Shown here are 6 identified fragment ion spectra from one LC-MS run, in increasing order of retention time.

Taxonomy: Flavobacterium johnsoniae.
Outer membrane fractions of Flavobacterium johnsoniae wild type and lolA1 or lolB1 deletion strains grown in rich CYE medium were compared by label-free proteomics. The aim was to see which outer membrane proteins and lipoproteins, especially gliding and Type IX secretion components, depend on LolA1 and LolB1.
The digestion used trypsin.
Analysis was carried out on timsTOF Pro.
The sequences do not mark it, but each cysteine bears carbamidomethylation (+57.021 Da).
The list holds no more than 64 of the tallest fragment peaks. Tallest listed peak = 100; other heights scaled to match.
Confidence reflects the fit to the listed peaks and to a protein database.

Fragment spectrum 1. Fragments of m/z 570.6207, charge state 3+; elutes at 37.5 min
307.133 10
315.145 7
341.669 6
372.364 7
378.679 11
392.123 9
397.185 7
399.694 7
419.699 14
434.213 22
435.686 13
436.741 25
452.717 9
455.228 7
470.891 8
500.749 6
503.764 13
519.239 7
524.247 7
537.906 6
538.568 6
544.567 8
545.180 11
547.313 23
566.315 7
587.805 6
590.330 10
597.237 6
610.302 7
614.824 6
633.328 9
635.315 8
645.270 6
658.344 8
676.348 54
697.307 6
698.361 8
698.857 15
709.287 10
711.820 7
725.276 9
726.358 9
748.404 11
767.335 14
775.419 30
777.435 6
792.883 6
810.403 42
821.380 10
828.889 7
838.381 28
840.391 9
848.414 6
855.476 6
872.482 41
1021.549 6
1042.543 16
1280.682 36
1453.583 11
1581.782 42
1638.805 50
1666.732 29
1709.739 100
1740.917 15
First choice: AGWDTHGLPVELGTEK
Estimated probability: 99%
Calculated monoisotopic mass: 1708.8420 Da; Backbone bonds with an ion: 9 of 15; Protein's organism: Flavobacterium johnsoniae
Fragment matches:
307.133 10 ?
315.145 7 b3
341.669 6 ?
372.364 7 ?
378.679 11 ?
392.123 9 ?
397.185 7 ?
399.694 7 ?
419.699 14 b8²⁺
434.213 22 ?
435.686 13 ?
436.741 25 y8²⁺
452.717 9 ?
455.228 7 ?
470.891 8 ?
500.749 6 ?
503.764 13 ?
519.239 7 ?
524.247 7 ?
537.906 6 ?
538.568 6 ?
544.567 8 ?
545.180 11 ?
547.313 23 y5
566.315 7 ?
587.805 6 ?
590.330 10 y11²⁺
597.237 6 ?
610.302 7 ?
614.824 6 ?
633.328 9 ?
635.315 8 ?
645.270 6 ?
658.344 8 y6-H2O
676.348 54 y6
697.307 6 ?
698.361 8 y13²⁺
698.857 15 ?
709.287 10 ?
711.820 7 ?
725.276 9 ?
726.358 9 ?
748.404 11 ?
767.335 14 ?
775.419 30 y7
777.435 6 ?
792.883 6 ?
810.403 42 ?
821.380 10 ?
828.889 7 ?
838.381 28 b8
840.391 9 ?
848.414 6 ?
855.476 6 ?
872.482 41 y8
1021.549 6 ?
1042.543 16 ?
1280.682 36 y12
1453.583 11 ?
1581.782 42 y14
1638.805 50 y15
1666.732 29 ?
1709.739 100 ?
1740.917 15 ?

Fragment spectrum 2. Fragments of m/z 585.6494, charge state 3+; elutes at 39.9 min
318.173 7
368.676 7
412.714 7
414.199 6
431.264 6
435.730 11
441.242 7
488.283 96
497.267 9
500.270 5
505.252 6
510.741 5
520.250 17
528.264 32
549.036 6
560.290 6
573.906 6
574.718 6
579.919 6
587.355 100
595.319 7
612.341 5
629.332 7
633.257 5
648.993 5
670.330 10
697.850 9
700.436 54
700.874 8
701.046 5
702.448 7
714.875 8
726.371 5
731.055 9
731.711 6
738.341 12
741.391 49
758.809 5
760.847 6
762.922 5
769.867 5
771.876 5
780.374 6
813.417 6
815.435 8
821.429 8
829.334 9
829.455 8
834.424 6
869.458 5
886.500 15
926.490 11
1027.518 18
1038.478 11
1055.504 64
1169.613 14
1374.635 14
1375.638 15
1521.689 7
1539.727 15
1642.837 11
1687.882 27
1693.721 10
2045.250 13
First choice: ITLHFEQGELVGLNGK
Estimated probability: 99%
Calculated monoisotopic mass: 1753.9363 Da; Backbone bonds with an ion: 10 of 15; Protein's organism: Flavobacterium johnsoniae
Fragment matches:
318.173 7 y3
368.676 7 ?
412.714 7 ?
414.199 6 ?
431.264 6 y4
435.730 11 ?
441.242 7 ?
488.283 96 y5
497.267 9 ?
500.270 5 ?
505.252 6 ?
510.741 5 ?
520.250 17 ?
528.264 32 b9²⁺
549.036 6 ?
560.290 6 ?
573.906 6 ?
574.718 6 ?
579.919 6 ?
587.355 100 y6
595.319 7 ?
612.341 5 b5
629.332 7 ?
633.257 5 ?
648.993 5 ?
670.330 10 ?
697.850 9 ?
700.436 54 y7
700.874 8 ?
701.046 5 ?
702.448 7 ?
714.875 8 ?
726.371 5 ?
731.055 9 ?
731.711 6 ?
738.341 12 ?
741.391 49 b6
758.809 5 ?
760.847 6 ?
762.922 5 ?
769.867 5 ?
771.876 5 ?
780.374 6 ?
813.417 6 ?
815.435 8 ?
821.429 8 y15²⁺
829.334 9 ?
829.455 8 ?
834.424 6 ?
869.458 5 b7
886.500 15 y9
926.490 11 b8
1027.518 18 a9
1038.478 11 b9-NH3
1055.504 64 b9
1169.613 14 ?
1374.635 14 ?
1375.638 15 ?
1521.689 7 ?
1539.727 15 ?
1642.837 11 ?
1687.882 27 ?
1693.721 10 ?
2045.250 13 ?

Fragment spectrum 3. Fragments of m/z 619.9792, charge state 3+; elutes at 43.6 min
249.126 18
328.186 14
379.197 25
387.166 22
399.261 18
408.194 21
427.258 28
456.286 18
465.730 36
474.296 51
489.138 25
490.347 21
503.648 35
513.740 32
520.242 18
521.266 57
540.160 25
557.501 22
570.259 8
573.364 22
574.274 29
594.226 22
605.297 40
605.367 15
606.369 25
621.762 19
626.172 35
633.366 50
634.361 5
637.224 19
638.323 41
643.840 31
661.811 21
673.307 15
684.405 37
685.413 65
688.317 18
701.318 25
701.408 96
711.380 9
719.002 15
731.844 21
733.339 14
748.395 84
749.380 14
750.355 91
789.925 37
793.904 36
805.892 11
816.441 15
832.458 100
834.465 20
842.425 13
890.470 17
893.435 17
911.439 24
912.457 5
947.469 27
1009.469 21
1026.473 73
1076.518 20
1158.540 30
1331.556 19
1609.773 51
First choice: KLDYIDYDMQVLDVK
Estimated probability: 99%
Calculated monoisotopic mass: 1856.9230 Da; Backbone bonds with an ion: 8 of 14; Protein's organism: Flavobacterium johnsoniae
Fragment matches:
249.126 18 ?
328.186 14 int VLD
379.197 25 ?
387.166 22 ?
399.261 18 ?
408.194 21 ?
427.258 28 ?
456.286 18 y4-H2O
465.730 36 y8-NH3²⁺
474.296 51 y4
489.138 25 ?
490.347 21 ?
503.648 35 ?
513.740 32 b8²⁺
520.242 18 ?
521.266 57 ?
540.160 25 ?
557.501 22 ?
570.259 8 b9-H2O²⁺
573.364 22 y5
574.274 29 ?
594.226 22 ?
605.297 40 ?
605.367 15 a5
606.369 25 ?
621.762 19 ?
626.172 35 ?
633.366 50 b5
634.361 5 ?
637.224 19 ?
638.323 41 ?
643.840 31 ?
661.811 21 ?
673.307 15 ?
684.405 37 y6-NH3
685.413 65 ?
688.317 18 ?
701.318 25 ?
701.408 96 y6
711.380 9 ?
719.002 15 ?
731.844 21 ?
733.339 14 ?
748.395 84 b6
749.380 14 b12²⁺
750.355 91 ?
789.925 37 ?
793.904 36 ?
805.892 11 ?
816.441 15 ?
832.458 100 y7
834.465 20 ?
842.425 13 ?
890.470 17 ?
893.435 17 b7-H2O
911.439 24 b7
912.457 5 ?
947.469 27 y8
1009.469 21 b8-NH3
1026.473 73 b8
1076.518 20 ?
1158.540 30 ?
1331.556 19 ?
1609.773 51 ?

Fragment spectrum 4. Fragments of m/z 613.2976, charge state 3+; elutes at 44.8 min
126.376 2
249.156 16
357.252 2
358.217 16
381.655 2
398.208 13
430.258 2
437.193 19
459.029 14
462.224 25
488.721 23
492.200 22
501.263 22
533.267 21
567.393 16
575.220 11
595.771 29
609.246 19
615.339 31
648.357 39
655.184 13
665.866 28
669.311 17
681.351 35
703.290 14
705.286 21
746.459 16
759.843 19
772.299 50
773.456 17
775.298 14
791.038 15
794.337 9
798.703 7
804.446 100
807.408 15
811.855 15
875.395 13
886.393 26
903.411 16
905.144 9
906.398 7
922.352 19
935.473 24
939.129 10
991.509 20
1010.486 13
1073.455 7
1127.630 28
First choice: TDHWYSIMGVDISSVK
Estimated probability: 90%
Calculated monoisotopic mass: 1836.8716 Da; Backbone bonds with an ion: 4 of 15
Fragment matches:
126.376 2 ?
249.156 16 ?
357.252 2 ?
358.217 16 ?
381.655 2 ?
398.208 13 ?
430.258 2 ?
437.193 19 ?
459.029 14 ?
462.224 25 ?
488.721 23 ?
492.200 22 ?
501.263 22 ?
533.267 21 ?
567.393 16 ?
575.220 11 ?
595.771 29 b10²⁺
609.246 19 ?
615.339 31 ?
648.357 39 y6
655.184 13 ?
665.866 28 ?
669.311 17 ?
681.351 35 ?
703.290 14 b5
705.286 21 ?
746.459 16 ?
759.843 19 ?
772.299 50 b6-H2O
773.456 17 ?
775.298 14 ?
791.038 15 ?
794.337 9 ?
798.703 7 ?
804.446 100 y8
807.408 15 ?
811.855 15 ?
875.395 13 ?
886.393 26 ?
903.411 16 b7
905.144 9 ?
906.398 7 ?
922.352 19 ?
935.473 24 y9
939.129 10 ?
991.509 20 ?
1010.486 13 ?
1073.455 7 b9-H2O
1127.630 28 ?

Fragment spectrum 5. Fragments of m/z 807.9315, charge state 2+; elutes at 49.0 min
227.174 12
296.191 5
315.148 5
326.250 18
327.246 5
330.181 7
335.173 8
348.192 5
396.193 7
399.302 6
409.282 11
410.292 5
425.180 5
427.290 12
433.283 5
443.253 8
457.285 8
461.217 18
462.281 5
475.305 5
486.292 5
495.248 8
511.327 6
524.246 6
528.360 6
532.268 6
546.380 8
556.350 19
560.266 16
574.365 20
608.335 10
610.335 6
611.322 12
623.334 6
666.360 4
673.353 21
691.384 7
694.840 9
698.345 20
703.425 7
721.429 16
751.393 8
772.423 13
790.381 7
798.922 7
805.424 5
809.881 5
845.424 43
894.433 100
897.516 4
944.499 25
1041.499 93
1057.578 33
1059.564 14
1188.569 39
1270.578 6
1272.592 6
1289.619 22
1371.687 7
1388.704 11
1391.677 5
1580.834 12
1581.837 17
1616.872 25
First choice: IIVTFFSPSGYEVR
Estimated probability: 90%
Calculated monoisotopic mass: 1613.8453 Da; Backbone bonds with an ion: 6 of 13
Fragment matches:
227.174 12 b2
296.191 5 ?
315.148 5 ?
326.250 18 b3
327.246 5 ?
330.181 7 int VTF-H2O
335.173 8 ?
348.192 5 int VTF
396.193 7 int TFF
399.302 6 ?
409.282 11 b4-H2O
410.292 5 ?
425.180 5 ?
427.290 12 b4
433.283 5 ?
443.253 8 ?
457.285 8 ?
461.217 18 ?
462.281 5 ?
475.305 5 ?
486.292 5 ?
495.248 8 ?
511.327 6 ?
524.246 6 ?
528.360 6 ?
532.268 6 ?
546.380 8 ?
556.350 19 b5-H2O
560.266 16 ?
574.365 20 b5
608.335 10 ?
610.335 6 ?
611.322 12 ?
623.334 6 ?
666.360 4 ?
673.353 21 ?
691.384 7 ?
694.840 9 y12²⁺
698.345 20 ?
703.425 7 b6-H2O
721.429 16 b6
751.393 8 y13²⁺
772.423 13 ?
790.381 7 y7-NH3
798.922 7 prec-H2O²⁺
805.424 5 ?
809.881 5 ?
845.424 43 ?
894.433 100 y8
897.516 4 ?
944.499 25 ?
1041.499 93 y9
1057.578 33 ?
1059.564 14 ?
1188.569 39 y10
1270.578 6 ?
1272.592 6 y11-NH3
1289.619 22 y11
1371.687 7 ?
1388.704 11 y12
1391.677 5 ?
1580.834 12 ?
1581.837 17 ?
1616.872 25 ?
Likely co-fragmented peptide: ASSSQVLVFSYIGMK (2+, m/z 808.92): 335.17 y3, 560.27 b6, 611.32 y5, 673.35 b7, 772.42 b8, 845.42 y7, 1057.58 y9

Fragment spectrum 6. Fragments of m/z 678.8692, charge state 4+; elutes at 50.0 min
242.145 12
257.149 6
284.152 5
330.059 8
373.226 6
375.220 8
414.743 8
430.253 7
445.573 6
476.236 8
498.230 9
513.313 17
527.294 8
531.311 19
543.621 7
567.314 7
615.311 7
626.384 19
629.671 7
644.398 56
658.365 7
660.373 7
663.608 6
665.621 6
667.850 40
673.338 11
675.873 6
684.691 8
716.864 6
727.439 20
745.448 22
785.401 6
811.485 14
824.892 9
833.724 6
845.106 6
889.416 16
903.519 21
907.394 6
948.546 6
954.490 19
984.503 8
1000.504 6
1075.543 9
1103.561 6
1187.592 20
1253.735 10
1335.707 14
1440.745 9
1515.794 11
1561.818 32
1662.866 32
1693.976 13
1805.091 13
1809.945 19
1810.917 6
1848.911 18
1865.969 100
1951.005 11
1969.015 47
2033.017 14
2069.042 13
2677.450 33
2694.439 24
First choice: KTSLTLTTGFTNLFLGKDDLGNDIK
Estimated probability: 90%
Calculated monoisotopic mass: 2711.4382 Da; Backbone bonds with an ion: 9 of 24; Protein's organism: Flavobacterium johnsoniae
Fragment matches:
242.145 12 ?
257.149 6 ?
284.152 5 ?
330.059 8 ?
373.226 6 b7²⁺
375.220 8 y3
414.743 8 b8-H2O²⁺
430.253 7 ?
445.573 6 y12³⁺
476.236 8 ?
498.230 9 ?
513.313 17 b5-H2O
527.294 8 ?
531.311 19 b5
543.621 7 ?
567.314 7 b11-H2O²⁺
615.311 7 ?
626.384 19 b6-H2O
629.671 7 ?
644.398 56 b6
658.365 7 ?
660.373 7 ?
663.608 6 ?
665.621 6 ?
667.850 40 y12²⁺
673.338 11 ?
675.873 6 ?
684.691 8 ?
716.864 6 ?
727.439 20 b7-H2O
745.448 22 b7
785.401 6 ?
811.485 14 ?
824.892 9 ?
833.724 6 ?
845.106 6 ?
889.416 16 y8
903.519 21 b9
907.394 6 ?
948.546 6 ?
954.490 19 ?
984.503 8 y18²⁺
1000.504 6 y9-NH3
1075.543 9 ?
1103.561 6 ?
1187.592 20 ?
1253.735 10 ?
1335.707 14 ?
1440.745 9 ?
1515.794 11 ?
1561.818 32 y14
1662.866 32 y15
1693.976 13 ?
1805.091 13 ?
1809.945 19 y16
1810.917 6 ?
1848.911 18 ?
1865.969 100 ?
1951.005 11 y18-NH3
1969.015 47 ?
2033.017 14 ?
2069.042 13 y19
2677.450 33 ?
2694.439 24 ?